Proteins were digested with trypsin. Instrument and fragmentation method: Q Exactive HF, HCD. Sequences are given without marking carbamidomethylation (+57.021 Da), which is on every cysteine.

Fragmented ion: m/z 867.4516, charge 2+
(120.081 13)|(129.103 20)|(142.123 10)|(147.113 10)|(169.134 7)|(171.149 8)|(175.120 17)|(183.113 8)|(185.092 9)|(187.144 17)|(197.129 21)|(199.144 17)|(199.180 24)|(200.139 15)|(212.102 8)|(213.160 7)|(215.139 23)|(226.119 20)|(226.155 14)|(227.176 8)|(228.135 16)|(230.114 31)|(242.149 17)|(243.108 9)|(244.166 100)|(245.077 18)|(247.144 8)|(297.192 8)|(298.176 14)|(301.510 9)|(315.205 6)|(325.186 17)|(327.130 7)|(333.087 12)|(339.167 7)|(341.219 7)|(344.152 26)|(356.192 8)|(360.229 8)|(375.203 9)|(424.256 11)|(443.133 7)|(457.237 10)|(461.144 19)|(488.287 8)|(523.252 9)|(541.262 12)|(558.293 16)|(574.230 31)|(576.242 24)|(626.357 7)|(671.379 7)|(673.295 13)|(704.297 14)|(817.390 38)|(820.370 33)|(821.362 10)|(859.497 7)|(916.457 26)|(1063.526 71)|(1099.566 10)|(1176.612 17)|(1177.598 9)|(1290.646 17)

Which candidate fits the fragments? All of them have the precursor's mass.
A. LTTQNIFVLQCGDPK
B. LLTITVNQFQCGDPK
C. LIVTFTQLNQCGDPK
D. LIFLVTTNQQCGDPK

LTTQNIFVLQCGDPK, labeled A. Totals of matched b and y ions: 12 for A, 5 for B, 5 for C and 5 for D.

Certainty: secure
Annotation: y1 147.113 | y2 244.166 | y5 576.242 | y6 704.297 | y7 817.390 | y8 916.457 | y9 1063.526 | y10 1176.612 | y11 1290.646 | b2 215.139 | b5 558.293 | b6 671.379 | y1-H2O 129.103 | y2-H2O 226.155 | b2-H2O 197.129 | b3-H2O 298.176 | b5-NH3 541.262 | a2 187.144 | int(NI-CO) 200.139 | int(TQ-H2O) 212.102 | int(VL) 213.160 | int(NI) 228.135 | int(TQ) 230.114 | int(LQ) 242.149 | int(QN) 243.108 | int(FV) 247.144 | int(CGD) 333.087 | int(VLQ) 341.219 | int(QNI) 356.192 | int(IFV) 360.229 | int(NIF) 375.203 | int(QCGD) 461.144 | int(FVLQ) 488.287 | imm F 120.081